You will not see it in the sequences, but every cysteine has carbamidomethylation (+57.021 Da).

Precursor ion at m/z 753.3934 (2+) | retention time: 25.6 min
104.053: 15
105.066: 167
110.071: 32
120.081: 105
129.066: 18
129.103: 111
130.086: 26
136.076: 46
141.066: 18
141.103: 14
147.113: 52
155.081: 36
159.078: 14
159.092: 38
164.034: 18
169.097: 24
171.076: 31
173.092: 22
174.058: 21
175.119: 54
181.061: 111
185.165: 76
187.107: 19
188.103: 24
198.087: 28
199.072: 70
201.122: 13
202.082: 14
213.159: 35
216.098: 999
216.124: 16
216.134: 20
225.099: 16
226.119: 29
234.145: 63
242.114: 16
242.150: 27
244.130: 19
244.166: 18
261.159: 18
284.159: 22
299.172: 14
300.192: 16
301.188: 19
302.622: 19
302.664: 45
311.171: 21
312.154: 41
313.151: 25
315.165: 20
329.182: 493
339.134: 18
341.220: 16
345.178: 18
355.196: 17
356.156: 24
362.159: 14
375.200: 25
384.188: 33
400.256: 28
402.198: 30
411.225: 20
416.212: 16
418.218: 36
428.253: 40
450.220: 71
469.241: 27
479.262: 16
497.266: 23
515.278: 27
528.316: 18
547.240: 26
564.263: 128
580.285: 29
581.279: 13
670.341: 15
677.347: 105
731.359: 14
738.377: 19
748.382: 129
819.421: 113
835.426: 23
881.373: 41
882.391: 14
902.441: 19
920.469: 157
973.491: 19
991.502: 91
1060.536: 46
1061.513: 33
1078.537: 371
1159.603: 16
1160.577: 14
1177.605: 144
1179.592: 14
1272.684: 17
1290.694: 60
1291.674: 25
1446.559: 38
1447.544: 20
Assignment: SQLVSATAALNSESK (confidence 99%)
Mods: none
Formula: C62H108N18O25
Theoretical neutral mass: 1504.7733 Da
Bonds covered: 12 of 14
From protein: Citrate synthase (EmuJ_001028500, A0A068YK77)
Position in protein: 167-181
Specificity: one end was not made by the enzyme
Stretches of unproven order: S1-Q2, S12-E13
Marked peaks:
y1	147.113
y2	234.145
y4	450.220
y5	564.263
y6	677.347
y7	748.382
y8	819.421
y9	920.469
y10	991.502
y11	1078.537
y12	1177.605
y13	1290.694
b2	216.098
b3	329.182
b4	428.253
b5	515.278
y1-H2O	129.103
y1-NH3	130.086
y2-H2O	216.134
y3-H2O	345.178
y5-NH3	547.240
y7-NH3	731.359
y10-H2O	973.491
y11-H2O	1060.536
y11-NH3	1061.513
y12-H2O	1159.603
y12-NH3	1160.577
y13-H2O	1272.684
b2-H2O	198.087
b2-NH3	199.072
b3-H2O	311.171
b3-NH3	312.154
b4-NH3	411.225
b7-NH3	670.341
a2	188.103
a3	301.188
a4	400.256
int. SA-H2O	141.066
int. AT-H2O	155.081
int. SA	159.078
int. VS-H2O	169.097
int. AT	173.092
int. LV-CO	185.165
int. VS	187.107
int. NS	202.082
int. LV	213.159
int. ATA-H2O	226.119
int. QL	242.150
int. ATA	244.130
int. ALN	299.172
int. LVS	300.192
int. LNS	315.165
int. QLV	341.220

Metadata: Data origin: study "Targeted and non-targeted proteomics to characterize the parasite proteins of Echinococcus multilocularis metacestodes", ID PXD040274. Sample origin: Echinococcus multilocularis. Experimental condition: material: metacestode vesicle tissue; method: nanoLC C18, Q Exactive, data-dependent label-free. Enzyme: trypsin. The method of fragmentation was HCD.